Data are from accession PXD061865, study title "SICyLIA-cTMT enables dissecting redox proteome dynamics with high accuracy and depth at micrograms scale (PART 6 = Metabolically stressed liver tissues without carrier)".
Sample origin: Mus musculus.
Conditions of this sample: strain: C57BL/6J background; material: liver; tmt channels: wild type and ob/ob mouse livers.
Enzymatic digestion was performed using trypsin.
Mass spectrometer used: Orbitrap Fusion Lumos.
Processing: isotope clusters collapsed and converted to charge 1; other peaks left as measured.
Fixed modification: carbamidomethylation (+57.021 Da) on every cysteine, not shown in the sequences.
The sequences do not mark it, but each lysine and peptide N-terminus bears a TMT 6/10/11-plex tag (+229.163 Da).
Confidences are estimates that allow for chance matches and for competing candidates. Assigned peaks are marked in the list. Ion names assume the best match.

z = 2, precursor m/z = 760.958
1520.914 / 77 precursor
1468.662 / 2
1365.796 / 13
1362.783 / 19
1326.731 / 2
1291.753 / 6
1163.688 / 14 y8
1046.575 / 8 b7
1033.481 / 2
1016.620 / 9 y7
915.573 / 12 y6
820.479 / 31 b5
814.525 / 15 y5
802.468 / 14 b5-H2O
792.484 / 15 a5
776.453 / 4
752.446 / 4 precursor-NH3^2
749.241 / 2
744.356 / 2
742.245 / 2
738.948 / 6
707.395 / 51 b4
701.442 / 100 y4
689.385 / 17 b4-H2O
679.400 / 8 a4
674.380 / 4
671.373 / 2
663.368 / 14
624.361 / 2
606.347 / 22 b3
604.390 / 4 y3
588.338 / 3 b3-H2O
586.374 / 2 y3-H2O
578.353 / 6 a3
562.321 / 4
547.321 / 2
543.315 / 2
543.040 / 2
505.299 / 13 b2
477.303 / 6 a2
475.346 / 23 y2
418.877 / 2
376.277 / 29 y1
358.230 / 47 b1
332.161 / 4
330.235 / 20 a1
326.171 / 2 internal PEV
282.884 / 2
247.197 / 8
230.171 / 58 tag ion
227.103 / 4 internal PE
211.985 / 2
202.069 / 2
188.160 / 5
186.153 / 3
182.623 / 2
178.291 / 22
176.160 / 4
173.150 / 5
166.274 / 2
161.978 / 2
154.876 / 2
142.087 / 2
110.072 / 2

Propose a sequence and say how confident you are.
- QFTTLPEVK (firm, 99%)

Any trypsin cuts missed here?
Zero.

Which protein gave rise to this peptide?
Uricase (Uox, P25688), residues 177 to 185.